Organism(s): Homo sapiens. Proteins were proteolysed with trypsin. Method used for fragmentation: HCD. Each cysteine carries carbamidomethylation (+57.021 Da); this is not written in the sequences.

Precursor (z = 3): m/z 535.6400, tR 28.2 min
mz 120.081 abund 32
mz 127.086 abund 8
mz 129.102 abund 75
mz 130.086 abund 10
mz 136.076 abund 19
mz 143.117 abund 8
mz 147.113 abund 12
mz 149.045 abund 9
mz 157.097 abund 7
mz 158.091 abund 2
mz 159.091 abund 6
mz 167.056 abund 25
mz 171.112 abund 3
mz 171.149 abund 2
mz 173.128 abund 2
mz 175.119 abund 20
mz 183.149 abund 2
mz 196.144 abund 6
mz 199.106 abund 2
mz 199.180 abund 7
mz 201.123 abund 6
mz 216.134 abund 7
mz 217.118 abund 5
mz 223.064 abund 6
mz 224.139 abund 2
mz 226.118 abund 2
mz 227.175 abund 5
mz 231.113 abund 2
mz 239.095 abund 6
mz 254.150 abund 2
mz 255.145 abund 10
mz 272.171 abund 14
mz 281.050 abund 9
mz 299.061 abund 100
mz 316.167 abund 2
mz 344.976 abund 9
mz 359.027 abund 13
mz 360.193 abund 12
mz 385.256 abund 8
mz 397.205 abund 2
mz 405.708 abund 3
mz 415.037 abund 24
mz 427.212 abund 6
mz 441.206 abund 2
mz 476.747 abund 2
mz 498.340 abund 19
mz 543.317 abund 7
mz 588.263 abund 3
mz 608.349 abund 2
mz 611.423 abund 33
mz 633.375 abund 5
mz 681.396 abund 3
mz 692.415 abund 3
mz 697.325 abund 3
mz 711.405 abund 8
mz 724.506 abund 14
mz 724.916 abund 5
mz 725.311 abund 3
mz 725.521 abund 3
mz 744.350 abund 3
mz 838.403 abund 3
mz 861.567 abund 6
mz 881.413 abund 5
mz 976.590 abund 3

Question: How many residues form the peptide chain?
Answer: 13 residues long.

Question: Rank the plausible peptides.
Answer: {"(carb)-ISKEQDHIIIIPR": 0.99}

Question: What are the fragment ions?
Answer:
129.102 a1
611.423 y5
175.119 y1
498.340 y4
272.171 y2
724.506 y6
255.145 y2-NH3
385.256 y3
157.097 b1
216.134 a2
861.567 y7
724.916 y12++
881.413 b7
976.590 y8
681.396 y11++
744.350 b6
441.206 b7++
608.349 y10-H2O++
226.118 b2-H2O
158.091 y1-NH3